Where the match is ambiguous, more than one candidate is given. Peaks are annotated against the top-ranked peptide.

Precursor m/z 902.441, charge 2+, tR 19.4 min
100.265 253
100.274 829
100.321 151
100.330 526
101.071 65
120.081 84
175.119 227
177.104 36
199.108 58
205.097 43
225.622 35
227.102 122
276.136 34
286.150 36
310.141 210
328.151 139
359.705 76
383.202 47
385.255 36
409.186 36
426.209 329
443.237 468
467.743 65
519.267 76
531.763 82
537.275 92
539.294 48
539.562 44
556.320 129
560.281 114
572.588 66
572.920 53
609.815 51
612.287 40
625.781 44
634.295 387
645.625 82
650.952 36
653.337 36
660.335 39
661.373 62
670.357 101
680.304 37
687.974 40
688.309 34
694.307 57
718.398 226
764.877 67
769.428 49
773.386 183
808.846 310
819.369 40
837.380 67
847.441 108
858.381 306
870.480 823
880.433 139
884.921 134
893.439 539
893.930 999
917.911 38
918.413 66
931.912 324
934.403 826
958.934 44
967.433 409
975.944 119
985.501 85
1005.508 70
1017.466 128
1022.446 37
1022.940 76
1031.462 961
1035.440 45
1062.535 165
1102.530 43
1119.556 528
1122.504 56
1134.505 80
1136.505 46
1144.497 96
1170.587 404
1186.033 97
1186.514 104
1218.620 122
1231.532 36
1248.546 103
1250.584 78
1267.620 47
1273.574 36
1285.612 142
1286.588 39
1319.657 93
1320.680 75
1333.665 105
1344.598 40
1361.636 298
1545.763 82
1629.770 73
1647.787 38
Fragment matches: 101.071 [immonium Q], 120.081 [immonium F], 175.119 [y(1)], 177.104 [a(2)], 205.097 [b(2)], 276.136 [b(3)], 426.209 [y(4)-NH3], 443.237 [y(4)], 519.267 [b(5)], 539.294 [y(5)-NH3], 556.320 [y(5)], 634.295 [b(6)], 653.337 [y(6)-NH3], 670.357 [y(6)], 764.877 [y(14)++], 769.428 [y(7)], 819.369 [b(8)], 870.480 [y(8)], 893.439 [prec-H2O++], 893.930 [prec-NH3++], 934.403 [b(9)], 985.501 [y(9)], 1035.440 [b(10)], 1134.505 [b(11)], 1170.587 [y(11)], 1231.532 [b(12)-NH3], 1248.546 [b(12)], 1285.612 [y(12)], 1361.636 [b(13)], 1629.770 [b(16)]
Proposed peptides:
1) GFASRDGQDTVNLPGNR [secure, 99%]
Modified residues: none; Formula: C74H118N26O27; Calculated mass: 1802.8660 Da; Matched intensity: 42%; Bonds covered: 11 of 16; Neutral mass: 1802.867 Da; Stretches of unproven order: G1-F2, S4-R5, G7-Q8, P14-N16
Likely co-fragmented peptide: NAEQQERHEQHGGDVFAQPETVGGASEGPFNKR (4+, m/z 902.42): 661.373 [y(5)], 718.398 [y(6)], 847.441 [y(7)], 1005.508 [y(9)], 1062.535 [y(10)], 1119.556 [y(11)], 1218.620 [y(12)], 1545.763 [y(15)]

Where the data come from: The sample analysed here came from Akkermansia muciniphila ATCC BAA-835. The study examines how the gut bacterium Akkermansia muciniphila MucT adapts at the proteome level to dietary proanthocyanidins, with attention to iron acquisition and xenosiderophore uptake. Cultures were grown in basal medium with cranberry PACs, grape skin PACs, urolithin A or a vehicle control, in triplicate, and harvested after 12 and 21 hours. The sample: strain: MucT (ATCC BAA-835); material: cells; medium: basal medium; treatment: vehicle control; time: 21 h. The proteins had been digested by trypsin. Fragmentation was carried out by HCD, with Orbitrap Exploris 480 as the instrument.